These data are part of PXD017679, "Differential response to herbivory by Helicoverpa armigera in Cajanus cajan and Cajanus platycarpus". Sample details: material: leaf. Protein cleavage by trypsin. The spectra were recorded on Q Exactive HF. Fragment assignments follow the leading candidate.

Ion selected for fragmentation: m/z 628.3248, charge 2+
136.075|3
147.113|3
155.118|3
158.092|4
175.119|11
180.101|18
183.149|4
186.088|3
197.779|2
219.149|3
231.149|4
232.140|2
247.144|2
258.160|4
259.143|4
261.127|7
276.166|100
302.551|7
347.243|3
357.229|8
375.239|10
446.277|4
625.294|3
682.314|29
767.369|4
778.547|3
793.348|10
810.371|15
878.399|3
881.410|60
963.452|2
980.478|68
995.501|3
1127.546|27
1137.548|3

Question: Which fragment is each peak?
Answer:
175.119: y_1 +R
625.294: y_5
682.314: y_6 +G
810.371: y_7 +Q
881.410: y_8 +A
1127.546: y_10 +FV
276.166: b_2 +KF
375.239: b_3 +V
446.277: b_4 +A
980.478: b_9
158.092: y_1-NH3
793.348: y_7-NH3
258.160: b_2-H2O
259.143: b_2-NH3
357.229: b_3-H2O
963.452: b_9-NH3
347.243: a_3
186.088: int. QG
219.149: int. FV-CO
247.144: int. FV
136.075: imm(Y)

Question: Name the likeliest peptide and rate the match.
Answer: KFVAQGAYDTR (prob. 0.99)

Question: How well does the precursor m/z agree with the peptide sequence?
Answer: The error is -0.5 ppm relative to the theoretical m/z of 628.3251.

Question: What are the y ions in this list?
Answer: y1, y5, y6, y7, y8 and y10.

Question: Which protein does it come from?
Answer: Vacuolar proton pump subunit B (KK1_008385, A0A151TQ69), residues 440 to 450 (shared; other genes: 1).

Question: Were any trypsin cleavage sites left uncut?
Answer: Cleavage did not occur after K1; the total is 1.